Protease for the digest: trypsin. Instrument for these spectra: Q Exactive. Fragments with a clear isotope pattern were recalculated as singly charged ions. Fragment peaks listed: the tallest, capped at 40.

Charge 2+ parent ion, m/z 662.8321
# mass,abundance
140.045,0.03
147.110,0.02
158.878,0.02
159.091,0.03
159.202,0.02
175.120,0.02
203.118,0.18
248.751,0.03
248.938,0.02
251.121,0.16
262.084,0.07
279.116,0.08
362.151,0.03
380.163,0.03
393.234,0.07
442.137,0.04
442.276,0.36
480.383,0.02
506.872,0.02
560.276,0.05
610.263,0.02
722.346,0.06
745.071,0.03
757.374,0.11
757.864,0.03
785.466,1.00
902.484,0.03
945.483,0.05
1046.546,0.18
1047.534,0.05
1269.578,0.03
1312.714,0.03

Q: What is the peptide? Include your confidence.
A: FMTC(+57.02)PFVPLGR
Est. probability: 0.99

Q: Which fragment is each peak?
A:
785.466 → y7
442.276 → y4
1046.546 → y9
251.121 → a2
279.116 → b2
262.084 → int(TC(+57.02))
393.234 → y7 2+
945.483 → y8
362.151 → b3-H2O
380.163 → b3
175.120 → y1